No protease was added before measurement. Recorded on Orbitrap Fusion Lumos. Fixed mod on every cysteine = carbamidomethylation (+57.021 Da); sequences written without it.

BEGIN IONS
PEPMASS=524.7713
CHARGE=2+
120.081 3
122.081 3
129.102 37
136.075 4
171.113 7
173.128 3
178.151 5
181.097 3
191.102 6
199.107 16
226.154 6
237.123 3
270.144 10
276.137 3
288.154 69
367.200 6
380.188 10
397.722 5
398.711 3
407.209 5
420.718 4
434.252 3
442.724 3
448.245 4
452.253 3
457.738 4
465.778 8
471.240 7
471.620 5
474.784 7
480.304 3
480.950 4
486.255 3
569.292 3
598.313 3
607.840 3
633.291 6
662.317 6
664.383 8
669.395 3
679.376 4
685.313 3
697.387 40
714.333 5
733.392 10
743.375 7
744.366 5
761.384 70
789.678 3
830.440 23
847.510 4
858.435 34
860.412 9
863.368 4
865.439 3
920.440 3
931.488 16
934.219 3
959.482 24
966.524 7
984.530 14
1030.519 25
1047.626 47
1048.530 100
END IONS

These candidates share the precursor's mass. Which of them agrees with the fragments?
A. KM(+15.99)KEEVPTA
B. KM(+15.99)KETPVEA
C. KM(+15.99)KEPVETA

A, that is, KM(+15.99)KEEVPTA. Totals of matched b and y ions: 8 for A, 4 for B and 5 for C.

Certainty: 99%
Peak annotations: 191.10 -> y(2), 270.14 -> y(3)-H2O, 276.14 -> b(2), 288.15 -> y(3), 420.72 -> b(7)-H2O 2+, 471.24 -> b(8)-H2O 2+, 486.26 -> internal-KEEV, 662.32 -> b(5), 697.39 -> b(6)-CH4SO, 733.39 -> a(6), 743.38 -> b(6)-H2O, 744.37 -> b(6)-NH3, 761.38 -> b(6), 830.44 -> a(7), 858.44 -> b(7), 920.44 -> y(8), 931.49 -> a(8), 959.48 -> b(8), 1048.53 -> prec